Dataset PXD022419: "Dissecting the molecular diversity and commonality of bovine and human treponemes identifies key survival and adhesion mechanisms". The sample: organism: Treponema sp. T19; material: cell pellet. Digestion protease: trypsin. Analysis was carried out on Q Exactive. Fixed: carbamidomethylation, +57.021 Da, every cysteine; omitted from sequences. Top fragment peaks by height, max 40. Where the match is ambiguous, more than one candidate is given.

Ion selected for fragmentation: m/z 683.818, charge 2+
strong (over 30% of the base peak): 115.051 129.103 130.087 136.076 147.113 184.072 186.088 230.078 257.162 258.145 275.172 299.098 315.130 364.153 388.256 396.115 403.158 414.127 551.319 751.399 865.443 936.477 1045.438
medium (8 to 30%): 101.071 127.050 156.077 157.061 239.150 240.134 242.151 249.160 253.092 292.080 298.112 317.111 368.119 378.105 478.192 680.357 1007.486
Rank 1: GGSNDANAEYLQK
Confidence: very high
Close rivals: -
Intensity explained: 76%; Source protein: M18 family aminopeptidase (HMPREF9195_00291, A0AA87NTB6); Protein positions: 393-405; Neutral mass: 1365.621 Da; Order not fixed by the main ion series: S3-D5
Fragment matches: 147.113 is y1, 275.172 is y2, 388.256 is y3, 551.319 is y4, 680.357 is y5, 751.399 is y6, 865.443 is y7, 936.477 is y8, 115.051 is b2, 129.103 is y1-H2O, 130.087 is y1-NH3, 257.162 is y2-H2O, 258.145 is y2-NH3, 184.072 is b3-H2O, 298.112 is b4-H2O, 299.098 is b4-NH3, 414.127 is b5-NH3, 186.088 is int AN, 230.078 is int ND, 242.151 is int LQ, 315.130 is int NAE, 317.111 is int SND, 364.153 is int AEY, 478.192 is int NAEY, 101.071 is imm. Q, 136.076 is imm. Y